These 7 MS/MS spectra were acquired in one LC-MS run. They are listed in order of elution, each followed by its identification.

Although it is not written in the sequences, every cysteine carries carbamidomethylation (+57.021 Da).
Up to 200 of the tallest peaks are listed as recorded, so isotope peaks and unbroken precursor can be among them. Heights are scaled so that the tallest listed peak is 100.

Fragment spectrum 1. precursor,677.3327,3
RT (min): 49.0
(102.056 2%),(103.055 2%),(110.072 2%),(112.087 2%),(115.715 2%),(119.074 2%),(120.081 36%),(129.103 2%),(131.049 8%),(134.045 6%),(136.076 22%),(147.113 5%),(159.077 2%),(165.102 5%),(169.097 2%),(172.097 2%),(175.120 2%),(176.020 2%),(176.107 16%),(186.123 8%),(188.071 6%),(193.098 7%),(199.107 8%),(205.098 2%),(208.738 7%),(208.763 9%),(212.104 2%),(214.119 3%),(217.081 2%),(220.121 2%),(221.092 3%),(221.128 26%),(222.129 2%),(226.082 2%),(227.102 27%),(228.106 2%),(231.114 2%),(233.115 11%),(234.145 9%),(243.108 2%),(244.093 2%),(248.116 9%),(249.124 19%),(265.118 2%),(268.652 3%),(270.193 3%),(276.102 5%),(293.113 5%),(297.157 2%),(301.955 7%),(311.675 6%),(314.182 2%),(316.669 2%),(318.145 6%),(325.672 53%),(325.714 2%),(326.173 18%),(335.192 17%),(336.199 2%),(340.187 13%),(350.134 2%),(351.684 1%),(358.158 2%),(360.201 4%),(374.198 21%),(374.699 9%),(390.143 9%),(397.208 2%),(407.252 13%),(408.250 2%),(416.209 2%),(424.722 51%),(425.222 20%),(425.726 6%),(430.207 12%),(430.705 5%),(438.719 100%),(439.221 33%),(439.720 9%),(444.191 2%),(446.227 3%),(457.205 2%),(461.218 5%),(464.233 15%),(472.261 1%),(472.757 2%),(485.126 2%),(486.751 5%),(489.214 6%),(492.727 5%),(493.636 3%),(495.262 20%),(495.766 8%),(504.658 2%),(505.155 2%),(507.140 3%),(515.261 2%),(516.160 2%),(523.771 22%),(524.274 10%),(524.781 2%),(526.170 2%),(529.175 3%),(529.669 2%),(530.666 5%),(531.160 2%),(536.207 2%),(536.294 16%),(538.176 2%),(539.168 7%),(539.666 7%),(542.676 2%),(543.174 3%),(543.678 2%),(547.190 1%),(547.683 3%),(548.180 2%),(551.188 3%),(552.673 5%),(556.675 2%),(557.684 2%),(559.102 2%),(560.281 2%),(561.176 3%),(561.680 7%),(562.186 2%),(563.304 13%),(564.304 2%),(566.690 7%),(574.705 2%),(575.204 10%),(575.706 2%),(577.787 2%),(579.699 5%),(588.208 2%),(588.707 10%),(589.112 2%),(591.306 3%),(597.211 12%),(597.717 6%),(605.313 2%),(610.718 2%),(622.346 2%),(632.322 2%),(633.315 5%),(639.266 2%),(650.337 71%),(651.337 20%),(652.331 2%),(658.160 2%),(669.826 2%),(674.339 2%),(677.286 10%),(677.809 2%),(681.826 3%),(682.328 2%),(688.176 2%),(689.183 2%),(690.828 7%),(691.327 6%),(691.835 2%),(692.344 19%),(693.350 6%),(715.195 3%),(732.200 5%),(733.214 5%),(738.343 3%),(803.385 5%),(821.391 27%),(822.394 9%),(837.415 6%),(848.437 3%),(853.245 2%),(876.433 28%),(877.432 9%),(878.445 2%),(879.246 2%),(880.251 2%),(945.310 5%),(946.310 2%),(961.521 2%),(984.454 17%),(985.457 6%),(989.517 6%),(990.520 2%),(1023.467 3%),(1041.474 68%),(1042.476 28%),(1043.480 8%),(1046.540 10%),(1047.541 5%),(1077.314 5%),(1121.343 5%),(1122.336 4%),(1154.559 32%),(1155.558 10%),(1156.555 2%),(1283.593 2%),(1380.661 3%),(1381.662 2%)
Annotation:
147.11 → y1
234.15 → y2
335.19 → y3
464.23 → y4
563.30 → y5
692.34 → y6
821.39 → y7
984.45 → y8
492.73 → y8++
1041.47 → y9
1154.56 → y10
577.79 → y10++
1283.59 → y11
1380.66 → y12
690.83 → y12++
270.19 → b2
407.25 → b3
536.29 → b4
268.65 → b4++
650.34 → b5
325.67 → b5++
374.20 → b6++
876.43 → b7
438.72 → b7++
989.52 → b8
495.26 → b8++
1046.54 → b9
523.77 → b9++
669.83 → b11++
129.10 → y1-H2O
446.23 → y4-H2O
674.34 → y6-H2O
803.39 → y7-H2O
1023.47 → y9-H2O
681.83 → y12-H2O++
632.32 → b5-H2O
633.32 → b5-NH3
316.67 → b5-H2O++
430.21 → b7-NH3++
486.75 → b8-NH3++
515.26 → b9-NH3++
622.35 → a5
848.44 → a7
961.52 → a8
193.10 → internal GY-CO
199.11 → internal PE-CO
212.10 → internal NP
221.09 → internal GY
226.08 → internal EN-H2O
227.10 → internal PE
244.09 → internal EN
265.12 → internal YE-CO
293.11 → internal YE
340.19 → internal PEL
350.13 → internal GYE
358.16 → internal EEV
397.21 → internal PELG
102.06 → immonium E
110.07 → immonium H
112.09 → immonium R-NH3
136.08 → immonium Y
228.11 → internal PE iso1
326.17 → b5++ iso1
336.20 → y3 iso1
374.70 → b6++ iso1
430.71 → b7-NH3++ iso1
439.22 → b7++ iso1
439.72 → b7++ iso2
495.77 → b8++ iso1
524.27 → b9++ iso1
524.78 → b9++ iso2
564.30 → y5 iso1
651.34 → b5 iso1
682.33 → y12-H2O++ iso1
691.33 → y12++ iso1
691.84 → y12++ iso2
693.35 → y6 iso1
822.39 → y7 iso1
877.43 → b7 iso1
985.46 → y8 iso1
990.52 → b8 iso1
1042.48 → y9 iso1
1043.48 → y9 iso2
1047.54 → b9 iso1
1155.56 → y10 iso1
1156.56 → y10 iso2
1381.66 → y12 iso1
Putative peptide: RIHENPELGYEEVETSK - 99%
Backbone bonds with an ion: 15 of 16 | Order taken from the database: R1-I2

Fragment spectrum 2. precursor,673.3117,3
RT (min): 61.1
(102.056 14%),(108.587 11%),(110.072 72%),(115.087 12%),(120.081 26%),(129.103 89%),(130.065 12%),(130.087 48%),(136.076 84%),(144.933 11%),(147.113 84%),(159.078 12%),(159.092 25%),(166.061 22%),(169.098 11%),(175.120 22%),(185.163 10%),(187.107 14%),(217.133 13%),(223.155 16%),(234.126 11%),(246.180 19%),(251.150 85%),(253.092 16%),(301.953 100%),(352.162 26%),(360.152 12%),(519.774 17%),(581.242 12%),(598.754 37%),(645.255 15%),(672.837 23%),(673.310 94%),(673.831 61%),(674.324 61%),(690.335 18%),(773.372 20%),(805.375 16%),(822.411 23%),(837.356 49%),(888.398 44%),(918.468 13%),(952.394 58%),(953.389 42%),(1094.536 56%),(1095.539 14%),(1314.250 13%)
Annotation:
147.11 → y1
246.18 → y2
690.34 → y6
837.36 → y7
952.39 → y8
598.75 → y10++
352.16 → b3
822.41 → b7
129.10 → y1-H2O
130.09 → y1-NH3
773.37 → y7-CH4SO
888.40 → y8-CH4SO
805.38 → b7-NH3
187.11 → a2
673.31 → parent+++
110.07 → immonium H
120.08 → immonium F
Putative peptide: VDHLKDNPFDM[Oxidation]DDDVVK - 90%
Backbone bonds with an ion: 7 of 16 | Order taken from the database: V1-H3, L4-N7, P8-F9, D12-V15

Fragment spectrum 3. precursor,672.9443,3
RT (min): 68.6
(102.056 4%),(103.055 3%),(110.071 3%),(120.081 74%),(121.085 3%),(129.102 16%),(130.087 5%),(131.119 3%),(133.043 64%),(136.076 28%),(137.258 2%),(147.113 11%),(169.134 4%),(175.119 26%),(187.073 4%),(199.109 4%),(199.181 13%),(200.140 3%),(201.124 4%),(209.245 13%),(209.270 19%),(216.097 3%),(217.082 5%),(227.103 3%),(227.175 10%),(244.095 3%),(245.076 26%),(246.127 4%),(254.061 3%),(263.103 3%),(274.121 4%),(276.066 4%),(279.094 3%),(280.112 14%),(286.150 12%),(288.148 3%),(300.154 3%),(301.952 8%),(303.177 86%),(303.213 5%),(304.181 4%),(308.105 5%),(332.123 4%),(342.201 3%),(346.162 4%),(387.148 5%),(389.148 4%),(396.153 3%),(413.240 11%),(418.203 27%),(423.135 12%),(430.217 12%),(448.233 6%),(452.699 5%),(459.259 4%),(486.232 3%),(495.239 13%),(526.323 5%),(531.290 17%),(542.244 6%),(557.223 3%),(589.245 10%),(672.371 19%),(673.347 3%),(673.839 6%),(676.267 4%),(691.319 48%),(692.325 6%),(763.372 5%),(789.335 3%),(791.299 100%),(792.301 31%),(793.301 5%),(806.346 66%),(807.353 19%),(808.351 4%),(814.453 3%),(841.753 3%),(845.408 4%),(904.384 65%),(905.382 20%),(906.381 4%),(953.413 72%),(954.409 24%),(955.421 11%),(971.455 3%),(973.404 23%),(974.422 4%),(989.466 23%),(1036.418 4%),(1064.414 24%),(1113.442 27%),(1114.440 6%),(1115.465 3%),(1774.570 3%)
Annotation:
175.12 → y1
303.18 → y2
418.20 → y3
531.29 → y4
691.32 → y5
346.16 → y5++
806.35 → y6
953.41 → y7
1113.44 → y8
557.22 → y8++
288.15 → b2
589.25 → b5
676.27 → b6
791.30 → b7
396.15 → b7++
904.38 → b8
452.70 → b8++
1064.41 → b9
286.15 → y2-NH3
387.15 → b7-H2O++
1036.42 → a9
187.07 → internal GE
216.10 → internal DQ-CO
217.08 → internal ED-CO
244.10 → internal DQ
245.08 → internal ED
246.13 → internal LC-CO
263.10 → internal FD
274.12 → internal LC
276.07 → internal DC
280.11 → internal CF-CO
308.11 → internal CF
389.15 → internal DLC
423.14 → internal CFD
102.06 → immonium E
120.08 → immonium F
133.04 → immonium C(cam)
121.09 → immonium F iso1
304.18 → y2 iso1
692.33 → y5 iso1
792.30 → b7 iso1
793.30 → b7 iso2
807.35 → y6 iso1
808.35 → y6 iso2
905.38 → b8 iso1
906.38 → b8 iso2
954.41 → y7 iso1
1114.44 → y8 iso1
Putative peptide: MRGEDSDLCFDCLDQR - 99%
Backbone bonds with an ion: 12 of 15 | Order taken from the database: M1-R2, G3-D5

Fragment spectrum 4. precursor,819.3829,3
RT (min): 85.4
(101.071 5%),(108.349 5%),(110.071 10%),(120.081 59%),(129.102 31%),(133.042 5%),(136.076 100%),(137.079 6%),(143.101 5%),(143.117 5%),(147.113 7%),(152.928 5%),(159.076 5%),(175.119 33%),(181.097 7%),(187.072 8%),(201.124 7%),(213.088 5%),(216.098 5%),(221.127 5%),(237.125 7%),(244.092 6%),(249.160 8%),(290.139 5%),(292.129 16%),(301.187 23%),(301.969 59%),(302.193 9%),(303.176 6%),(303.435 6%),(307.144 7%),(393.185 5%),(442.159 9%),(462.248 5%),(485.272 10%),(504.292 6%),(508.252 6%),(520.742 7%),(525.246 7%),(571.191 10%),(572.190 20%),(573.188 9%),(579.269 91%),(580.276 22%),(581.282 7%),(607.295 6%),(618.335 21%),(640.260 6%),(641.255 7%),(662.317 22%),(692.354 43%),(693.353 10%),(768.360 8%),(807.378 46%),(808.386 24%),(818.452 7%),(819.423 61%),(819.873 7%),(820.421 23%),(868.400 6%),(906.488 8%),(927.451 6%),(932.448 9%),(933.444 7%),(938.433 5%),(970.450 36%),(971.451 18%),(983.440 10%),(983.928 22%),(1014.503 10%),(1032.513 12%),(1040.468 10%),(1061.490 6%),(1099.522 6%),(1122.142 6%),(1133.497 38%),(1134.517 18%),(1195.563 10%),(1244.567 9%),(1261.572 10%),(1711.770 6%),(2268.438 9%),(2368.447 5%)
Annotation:
175.12 → y1
579.27 → y4
290.14 → y4++
692.35 → y5
807.38 → y6
970.45 → y7
1133.50 → y8
1261.57 → y9
504.29 → b5
618.34 → b6
1032.51 → b10
1195.56 → b11
662.32 → b12++
1061.49 → b18++
1014.50 → b10-H2O
508.25 → b10-NH3++
129.10 → a2
292.13 → internal YQ
442.16 → internal YYD
462.25 → internal PLHN
101.07 → immonium Q
110.07 → immonium H
120.08 → immonium F
133.04 → immonium C(cam)
136.08 → immonium Y
137.08 → immonium Y iso1
580.28 → y4 iso1
581.28 → y4 iso2
693.35 → y5 iso1
808.39 → y6 iso1
971.45 → y7 iso1
Putative peptide: VGPLHNPSETYQYYDLPFCR - 99%
Backbone bonds with an ion: 11 of 19 | Order taken from the database: V1-H5, P7-T10, P17-F18

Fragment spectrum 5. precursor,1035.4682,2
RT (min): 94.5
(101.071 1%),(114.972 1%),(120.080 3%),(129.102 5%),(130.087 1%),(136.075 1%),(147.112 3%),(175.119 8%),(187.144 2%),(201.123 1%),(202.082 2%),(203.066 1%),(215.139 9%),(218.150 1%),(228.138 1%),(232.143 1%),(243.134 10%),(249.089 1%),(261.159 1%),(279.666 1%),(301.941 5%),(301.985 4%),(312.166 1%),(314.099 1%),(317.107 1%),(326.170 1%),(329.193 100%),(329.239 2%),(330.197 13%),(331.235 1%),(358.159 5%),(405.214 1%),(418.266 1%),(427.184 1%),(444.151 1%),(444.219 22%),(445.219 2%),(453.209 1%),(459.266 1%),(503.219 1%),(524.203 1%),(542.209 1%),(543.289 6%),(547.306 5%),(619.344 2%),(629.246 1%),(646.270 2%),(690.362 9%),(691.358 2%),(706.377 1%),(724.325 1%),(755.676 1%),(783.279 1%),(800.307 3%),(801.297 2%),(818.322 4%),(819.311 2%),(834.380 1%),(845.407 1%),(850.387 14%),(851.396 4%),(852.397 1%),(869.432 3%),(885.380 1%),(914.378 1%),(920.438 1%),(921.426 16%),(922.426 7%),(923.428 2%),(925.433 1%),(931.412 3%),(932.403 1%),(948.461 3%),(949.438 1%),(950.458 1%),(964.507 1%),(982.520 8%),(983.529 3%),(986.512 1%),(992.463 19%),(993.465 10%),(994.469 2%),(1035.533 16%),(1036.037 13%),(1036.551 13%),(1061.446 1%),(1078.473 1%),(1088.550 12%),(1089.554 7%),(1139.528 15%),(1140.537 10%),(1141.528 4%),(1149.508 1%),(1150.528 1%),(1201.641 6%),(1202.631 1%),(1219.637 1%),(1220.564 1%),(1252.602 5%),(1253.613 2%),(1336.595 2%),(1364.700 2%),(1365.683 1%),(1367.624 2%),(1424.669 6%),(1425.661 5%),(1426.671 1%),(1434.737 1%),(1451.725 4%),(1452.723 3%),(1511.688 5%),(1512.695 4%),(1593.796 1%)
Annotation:
175.12 → y1
232.14 → y2
329.19 → y3
444.22 → y4
543.29 → y5
690.36 → y6
850.39 → y7
921.43 → y8
992.46 → y9
1139.53 → y10
1252.60 → y11
1367.62 → y12
1424.67 → y13
1511.69 → y14
243.13 → b2
358.16 → b3
646.27 → b6
818.32 → b8
931.41 → b9
1078.47 → b10
1149.51 → b11
1220.56 → b12
312.17 → y3-NH3
427.18 → b4-H2O
542.21 → b5-NH3
629.25 → b6-NH3
800.31 → b8-H2O
801.30 → b8-NH3
914.38 → b9-NH3
1061.45 → b10-NH3
215.14 → a2
202.08 → internal SN
203.07 → internal DS
261.16 → internal LF
317.11 → internal DSN
120.08 → immonium F
330.20 → y3 iso1
445.22 → y4 iso1
851.40 → y7 iso1
852.40 → y7 iso2
922.43 → y8 iso1
923.43 → y8 iso2
993.47 → y9 iso1
994.47 → y9 iso2
1140.54 → y10 iso1
1253.61 → y11 iso1
1425.66 → y13 iso1
1426.67 → y13 iso2
1512.70 → y14 iso1
Putative peptide: LEDSNSGDLFAACFVDPGR - 99%
Backbone bonds with an ion: 16 of 18 | Taxon: Arabidopsis thaliana | Order taken from the database: L1-E2, S4-N5

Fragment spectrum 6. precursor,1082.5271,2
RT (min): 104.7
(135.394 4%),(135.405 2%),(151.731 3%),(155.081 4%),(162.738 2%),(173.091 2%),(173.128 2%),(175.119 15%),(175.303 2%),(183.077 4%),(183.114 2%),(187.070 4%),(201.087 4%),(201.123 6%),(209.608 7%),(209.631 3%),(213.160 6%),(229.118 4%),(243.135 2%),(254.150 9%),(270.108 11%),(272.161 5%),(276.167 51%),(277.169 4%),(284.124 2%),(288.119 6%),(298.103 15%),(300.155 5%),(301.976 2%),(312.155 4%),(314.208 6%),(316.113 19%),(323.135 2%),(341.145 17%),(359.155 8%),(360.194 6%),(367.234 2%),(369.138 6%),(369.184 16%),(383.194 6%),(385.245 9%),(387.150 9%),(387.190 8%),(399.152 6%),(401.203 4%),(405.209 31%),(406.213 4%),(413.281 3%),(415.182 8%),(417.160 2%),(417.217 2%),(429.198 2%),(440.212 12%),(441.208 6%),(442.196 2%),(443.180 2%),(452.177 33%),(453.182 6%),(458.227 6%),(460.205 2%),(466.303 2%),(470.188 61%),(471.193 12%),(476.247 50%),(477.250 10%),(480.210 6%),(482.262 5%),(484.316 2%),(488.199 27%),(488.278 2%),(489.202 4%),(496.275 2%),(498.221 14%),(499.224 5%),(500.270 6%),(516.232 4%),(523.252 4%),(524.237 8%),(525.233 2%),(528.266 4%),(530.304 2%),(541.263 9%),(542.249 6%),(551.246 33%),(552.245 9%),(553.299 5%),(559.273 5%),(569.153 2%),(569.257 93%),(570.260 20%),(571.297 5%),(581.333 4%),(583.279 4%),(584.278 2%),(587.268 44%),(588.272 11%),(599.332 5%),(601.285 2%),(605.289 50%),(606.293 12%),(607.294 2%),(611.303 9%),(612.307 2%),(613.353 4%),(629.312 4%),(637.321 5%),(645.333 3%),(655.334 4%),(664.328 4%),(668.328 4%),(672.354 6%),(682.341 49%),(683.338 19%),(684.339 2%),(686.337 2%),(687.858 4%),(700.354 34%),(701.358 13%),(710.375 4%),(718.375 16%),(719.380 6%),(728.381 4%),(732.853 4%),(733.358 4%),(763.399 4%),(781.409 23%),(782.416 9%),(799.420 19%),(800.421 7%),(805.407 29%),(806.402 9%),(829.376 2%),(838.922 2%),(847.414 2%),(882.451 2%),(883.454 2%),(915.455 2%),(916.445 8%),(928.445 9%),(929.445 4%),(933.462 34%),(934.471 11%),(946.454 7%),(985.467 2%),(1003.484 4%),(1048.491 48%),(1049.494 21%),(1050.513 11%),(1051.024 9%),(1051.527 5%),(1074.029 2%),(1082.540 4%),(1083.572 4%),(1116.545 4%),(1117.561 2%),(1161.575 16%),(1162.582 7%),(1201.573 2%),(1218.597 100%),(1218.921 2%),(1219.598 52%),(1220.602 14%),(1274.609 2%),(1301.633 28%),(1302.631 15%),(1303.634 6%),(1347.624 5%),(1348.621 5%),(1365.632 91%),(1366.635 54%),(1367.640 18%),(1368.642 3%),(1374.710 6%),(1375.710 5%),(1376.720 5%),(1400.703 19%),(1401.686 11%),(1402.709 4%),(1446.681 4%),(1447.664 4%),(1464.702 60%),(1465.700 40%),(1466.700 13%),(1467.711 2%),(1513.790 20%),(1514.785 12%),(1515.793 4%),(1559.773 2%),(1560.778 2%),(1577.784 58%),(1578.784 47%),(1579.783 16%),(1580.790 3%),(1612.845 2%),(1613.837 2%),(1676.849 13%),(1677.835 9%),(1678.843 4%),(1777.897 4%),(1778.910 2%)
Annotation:
175.12 → y1
276.17 → y2
405.21 → y3
476.25 → y4
605.29 → y5
718.38 → y6
805.41 → y7
933.46 → y8
1048.49 → y9
1161.58 → y10
1218.60 → y11
1365.63 → y12
1464.70 → y13
732.85 → y13++
1577.78 → y14
1676.85 → y15
838.92 → y15++
1777.90 → y16
201.09 → b2
316.11 → b3
387.15 → b4
488.20 → b5
587.27 → b6
700.35 → b7
799.42 → b8
946.45 → b9
1003.48 → b10
1446.68 → b14
1559.77 → b15
915.46 → y8-H2O
916.45 → y8-NH3
1201.57 → y11-NH3
601.29 → y11-NH3++
1301.63 → y12-CH4SO
1347.62 → y12-H2O
1400.70 → y13-CH4SO
1447.66 → y13-NH3
1513.79 → y14-CH4SO
1612.85 → y15-CH4SO
183.08 → b2-H2O
298.10 → b3-H2O
369.14 → b4-H2O
470.19 → b5-H2O
569.26 → b6-H2O
682.34 → b7-H2O
781.41 → b8-H2O
882.45 → b9-CH4SO
928.45 → b9-H2O
985.47 → b10-H2O
173.09 → a2
288.12 → a3
359.16 → a4
460.21 → a5
559.27 → a6
672.35 → a7
173.13 → internal TV-CO
183.11 → internal TV-H2O
187.07 → internal AD
201.12 → internal TV
213.16 → internal VL
229.12 → internal LD
243.14 → internal IE
254.15 → internal ATV-H2O
272.16 → internal ATV
314.21 → internal TVL
360.19 → internal LVM[Oxidation]
385.25 → internal ATVL
387.19 → internal DATV
401.20 → internal SIEA
417.22 → internal LVM[Oxidation]G
458.23 → internal QSIE
277.17 → y2 iso1
406.21 → y3 iso1
471.19 → b5-H2O iso1
477.25 → y4 iso1
489.20 → b5 iso1
570.26 → b6-H2O iso1
588.27 → b6 iso1
606.29 → y5 iso1
607.29 → y5 iso2
683.34 → b7-H2O iso1
684.34 → b7-H2O iso2
701.36 → b7 iso1
719.38 → y6 iso1
733.36 → y13++ iso1
782.42 → b8-H2O iso1
800.42 → b8 iso1
883.45 → b9-CH4SO iso1
929.45 → b9-H2O iso1
934.47 → y8 iso1
1049.49 → y9 iso1
1162.58 → y10 iso1
1219.60 → y11 iso1
1220.60 → y11 iso2
1302.63 → y12-CH4SO iso1
1303.63 → y12-CH4SO iso2
1348.62 → y12-H2O iso1
1366.64 → y12 iso1
1367.64 → y12 iso2
1368.64 → y12 iso3
1465.70 → y13 iso1
1466.70 → y13 iso2
1467.71 → y13 iso3
1514.79 → y14-CH4SO iso1
1515.79 → y14-CH4SO iso2
1560.78 → b15 iso1
1578.78 → y14 iso1
1579.78 → y14 iso2
1580.79 → y14 iso3
1613.84 → y15-CH4SO iso1
1778.91 → y16 iso1
Putative peptide: EADATVLVM[Oxidation]GLDQSIEAETR - 99%
Backbone bonds with an ion: 18 of 19 | Order taken from the database: E1-A2

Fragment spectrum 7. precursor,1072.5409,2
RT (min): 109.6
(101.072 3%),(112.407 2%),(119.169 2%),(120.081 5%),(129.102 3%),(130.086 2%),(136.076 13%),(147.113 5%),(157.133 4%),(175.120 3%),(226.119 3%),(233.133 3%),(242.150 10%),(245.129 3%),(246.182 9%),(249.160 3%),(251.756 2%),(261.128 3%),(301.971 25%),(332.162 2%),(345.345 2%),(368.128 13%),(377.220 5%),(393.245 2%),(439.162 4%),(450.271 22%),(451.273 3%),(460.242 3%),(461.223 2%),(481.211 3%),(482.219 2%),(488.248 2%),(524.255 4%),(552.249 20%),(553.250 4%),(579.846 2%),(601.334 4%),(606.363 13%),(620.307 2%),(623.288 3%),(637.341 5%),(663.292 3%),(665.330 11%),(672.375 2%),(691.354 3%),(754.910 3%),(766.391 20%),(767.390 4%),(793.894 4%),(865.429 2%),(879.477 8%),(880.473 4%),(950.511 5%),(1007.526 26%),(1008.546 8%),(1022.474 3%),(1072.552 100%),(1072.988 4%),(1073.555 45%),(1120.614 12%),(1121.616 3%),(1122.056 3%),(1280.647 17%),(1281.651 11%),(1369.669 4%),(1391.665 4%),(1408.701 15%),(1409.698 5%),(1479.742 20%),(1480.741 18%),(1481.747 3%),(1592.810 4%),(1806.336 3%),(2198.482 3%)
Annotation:
147.11 → y1
246.18 → y2
393.25 → y3
450.27 → y4
606.36 → y6
766.39 → y7
879.48 → y8
950.51 → y9
1007.53 → y10
1120.61 → y11
1280.65 → y12
1408.70 → y13
1479.74 → y14
1592.81 → y15
242.15 → b3
552.25 → b5
665.33 → b6
129.10 → y1-H2O
130.09 → y1-NH3
1391.67 → y13-NH3
488.25 → b5-CH4SO
601.33 → b6-CH4SO
672.38 → b7-CH4SO
157.13 → a2
524.26 → a5
637.34 → a6
233.13 → internal M[Oxidation]I-CO
261.13 → internal M[Oxidation]I
332.16 → internal M[Oxidation]IA
368.13 → internal GYM[Oxidation]
481.21 → internal LGYM[Oxidation]
101.07 → immonium Q
120.08 → immonium F
136.08 → immonium Y
451.27 → y4 iso1
553.25 → b5 iso1
767.39 → y7 iso1
880.47 → y8 iso1
1121.62 → y11 iso1
1281.65 → y12 iso1
1409.70 → y13 iso1
1480.74 → y14 iso1
1481.75 → y14 iso2
Putative peptide: ALGYM[Oxidation]IAQCLGAICGVGFVK - 99%
Backbone bonds with an ion: 15 of 19 | Order taken from the database: A1-G3, Y4-M5, G15-V16

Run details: The sample comes from Arabidopsis thaliana. Conditions of this sample: strain: Columbia-0; genotype: wild type. Protease used: trypsin. Precursors were fragmented using HCD; instrument: Q Exactive HF.